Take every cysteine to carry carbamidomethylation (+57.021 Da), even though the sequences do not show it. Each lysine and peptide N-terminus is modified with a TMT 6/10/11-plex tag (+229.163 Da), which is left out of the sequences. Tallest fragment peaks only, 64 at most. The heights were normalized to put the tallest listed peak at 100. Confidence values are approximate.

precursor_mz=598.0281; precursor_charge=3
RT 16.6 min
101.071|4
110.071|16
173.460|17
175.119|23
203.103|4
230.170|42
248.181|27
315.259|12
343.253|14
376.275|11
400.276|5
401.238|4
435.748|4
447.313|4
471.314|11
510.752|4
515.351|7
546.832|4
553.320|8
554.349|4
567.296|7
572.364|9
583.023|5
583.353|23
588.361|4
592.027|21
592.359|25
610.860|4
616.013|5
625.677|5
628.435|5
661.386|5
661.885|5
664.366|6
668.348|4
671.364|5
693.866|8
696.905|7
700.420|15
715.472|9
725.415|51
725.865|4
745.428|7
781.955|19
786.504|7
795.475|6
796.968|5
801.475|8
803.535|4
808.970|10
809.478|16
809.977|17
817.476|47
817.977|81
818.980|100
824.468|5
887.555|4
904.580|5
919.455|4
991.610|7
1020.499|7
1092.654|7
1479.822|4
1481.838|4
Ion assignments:
175.12: y1 +R
803.54: y5
904.58: y6 +T
991.61: y7 +S
1092.65: y8 +T
546.83: y8++
610.86: y9++ +Q
661.39: y10++ +T
696.91: y11++ +A
725.42: y12++ +G
343.25: b1 +I
400.28: b2 +G
471.31: b3 +A
572.36: b4 +T
700.42: b5 +Q
801.48: b6 +T
809.48: b12++
515.35: y2-NH3
628.44: y3-NH3
715.47: y4-NH3
786.50: y5-NH3
887.56: y6-NH3
554.35: b4-H2O
315.26: a1
592.03: precursor-H2O+++
101.07: Imm-Q
230.17: whole tag
592.36: precursor-H2O+++ isotope
661.89: y10++ isotope
809.98: b12++ isotope
Top hit: IGATQTSTASLKR - 99%
Modifications: only the fixed ones | Calculated monoisotopic mass: 1791.0620 Da | Precursor mass error: +0.3 ppm | Bonds covered: 9 of 12 | Protein: Spermatogenesis-associated protein 31H1 (SPATA31H1, Q68DN1) | Protein positions: 1327-1339 | Neutral mass: 1791.062 Da | Stretches of unproven order: A9-K12

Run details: Taxon: Homo sapiens. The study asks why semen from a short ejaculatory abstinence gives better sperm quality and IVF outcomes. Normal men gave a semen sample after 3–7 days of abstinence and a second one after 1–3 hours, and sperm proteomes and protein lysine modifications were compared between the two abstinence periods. The proteins underwent trypsin digestion. The instrument in this experiment was Orbitrap Fusion; ions were fragmented by HCD.